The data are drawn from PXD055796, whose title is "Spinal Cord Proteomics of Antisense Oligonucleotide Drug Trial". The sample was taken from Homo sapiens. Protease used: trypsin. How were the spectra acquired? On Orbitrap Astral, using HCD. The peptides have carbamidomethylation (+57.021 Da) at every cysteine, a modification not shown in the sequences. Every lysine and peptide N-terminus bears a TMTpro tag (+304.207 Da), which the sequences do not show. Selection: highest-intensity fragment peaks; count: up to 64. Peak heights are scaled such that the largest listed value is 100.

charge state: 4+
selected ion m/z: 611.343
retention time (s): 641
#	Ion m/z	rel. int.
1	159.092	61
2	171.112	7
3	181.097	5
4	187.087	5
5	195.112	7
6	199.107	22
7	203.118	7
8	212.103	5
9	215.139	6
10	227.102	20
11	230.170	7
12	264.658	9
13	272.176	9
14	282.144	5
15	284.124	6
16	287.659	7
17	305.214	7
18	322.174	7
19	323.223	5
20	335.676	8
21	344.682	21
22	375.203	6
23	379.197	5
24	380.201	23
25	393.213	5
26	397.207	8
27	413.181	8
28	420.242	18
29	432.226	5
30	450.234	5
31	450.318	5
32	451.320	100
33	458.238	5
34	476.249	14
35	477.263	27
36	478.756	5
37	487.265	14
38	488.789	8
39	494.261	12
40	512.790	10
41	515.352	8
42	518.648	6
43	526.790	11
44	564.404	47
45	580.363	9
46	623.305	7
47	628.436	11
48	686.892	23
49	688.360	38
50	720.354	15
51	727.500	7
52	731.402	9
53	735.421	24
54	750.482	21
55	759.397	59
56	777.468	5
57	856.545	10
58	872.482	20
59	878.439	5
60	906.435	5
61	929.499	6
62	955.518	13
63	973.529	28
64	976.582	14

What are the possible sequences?
DGPNALTPPPTTPEWIK
Match confidence: high

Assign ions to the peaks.
y1: 451.320
immonium W: 159.092
b5: 759.397
y2: 564.404
b4: 688.360
b7: 973.529
b2: 477.263
y10^2: 735.421
y9^2: 686.892
int TP: 199.107
y3: 750.482
int PE: 227.102
b6: 872.482
b1: 420.242
y5: 976.582
b7-H2O: 955.518
int PPPTT: 494.261
a5: 731.402
int PEW: 413.181
int PPTT: 397.207
y5^2: 488.789
cleaved tag: 305.214
int PP: 195.112
int PPTTPE: 623.305
int TP-CO: 171.112
int LT: 215.139
int TPPP: 393.213
int TP-H2O: 181.097
int PN: 212.103

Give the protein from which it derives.
Sodium/potassium-transporting ATPase subunit alpha-1 (ATP1A1, P05023), residues 75 to 91.

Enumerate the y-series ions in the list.
y1, y2, y3, y5, y9 and y10.

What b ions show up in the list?
b1, b2, b4, b5, b6 and b7.